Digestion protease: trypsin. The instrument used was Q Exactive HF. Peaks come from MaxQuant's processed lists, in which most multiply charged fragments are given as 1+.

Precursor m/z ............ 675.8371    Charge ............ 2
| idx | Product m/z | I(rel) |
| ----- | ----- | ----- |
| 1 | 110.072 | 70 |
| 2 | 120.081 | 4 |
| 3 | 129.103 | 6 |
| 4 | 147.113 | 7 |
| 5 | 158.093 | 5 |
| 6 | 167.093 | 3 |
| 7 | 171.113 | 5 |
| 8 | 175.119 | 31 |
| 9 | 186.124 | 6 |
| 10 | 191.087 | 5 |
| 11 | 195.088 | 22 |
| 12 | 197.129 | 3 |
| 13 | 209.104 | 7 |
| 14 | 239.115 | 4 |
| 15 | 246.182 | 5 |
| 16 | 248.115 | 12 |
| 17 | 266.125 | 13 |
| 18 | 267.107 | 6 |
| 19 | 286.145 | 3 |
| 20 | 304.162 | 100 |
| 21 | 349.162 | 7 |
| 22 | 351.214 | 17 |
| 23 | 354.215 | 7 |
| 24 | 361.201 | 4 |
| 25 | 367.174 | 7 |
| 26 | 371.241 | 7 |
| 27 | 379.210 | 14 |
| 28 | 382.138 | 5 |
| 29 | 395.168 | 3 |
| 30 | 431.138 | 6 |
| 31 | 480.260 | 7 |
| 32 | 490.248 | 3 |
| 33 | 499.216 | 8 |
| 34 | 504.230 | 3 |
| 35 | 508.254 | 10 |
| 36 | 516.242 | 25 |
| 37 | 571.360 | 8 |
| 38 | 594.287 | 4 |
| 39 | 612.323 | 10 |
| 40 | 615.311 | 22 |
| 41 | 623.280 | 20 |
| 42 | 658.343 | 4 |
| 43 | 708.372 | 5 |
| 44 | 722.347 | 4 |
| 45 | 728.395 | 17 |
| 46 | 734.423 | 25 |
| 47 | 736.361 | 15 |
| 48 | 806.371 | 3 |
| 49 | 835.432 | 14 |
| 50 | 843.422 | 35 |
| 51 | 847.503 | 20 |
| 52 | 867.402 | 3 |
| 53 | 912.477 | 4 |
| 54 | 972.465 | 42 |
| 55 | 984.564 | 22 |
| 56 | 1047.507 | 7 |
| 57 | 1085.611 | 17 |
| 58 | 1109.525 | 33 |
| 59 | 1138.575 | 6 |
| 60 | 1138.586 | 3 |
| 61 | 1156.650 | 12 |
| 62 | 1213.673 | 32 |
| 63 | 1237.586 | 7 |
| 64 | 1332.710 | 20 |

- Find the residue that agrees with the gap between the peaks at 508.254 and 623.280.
  The spacing comes out at 115.026. That corresponds to aspartate (D), residue mass 115.027.

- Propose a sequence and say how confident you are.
  LGAHEDIVPDER, high, 99%

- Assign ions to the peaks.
  imm H at 110.072; y1-NH3 at 158.093; b2 at 171.113; y1 at 175.119; int. VP at 197.129; int. AH at 209.104; int. HE-CO at 239.115; int. GAH at 266.125; int. HE at 267.107; y2 at 304.162; a4 at 351.214; b4-H2O at 361.201; b4 at 379.210; int. HED at 382.138; int. GAHE at 395.168; a5 at 480.260; y4-NH3 at 499.216; b5 at 508.254; y4 at 516.242; y5 at 615.311; b6 at 623.280; a7 at 708.372; y6 at 728.395; b7 at 736.361; b8 at 835.432; y7 at 843.422; y8 at 972.465; b10 at 1047.507; y9 at 1109.525; y11 at 1237.586

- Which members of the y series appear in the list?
  y1, y2, y4, y5, y6, y7, y8, y9 and y11.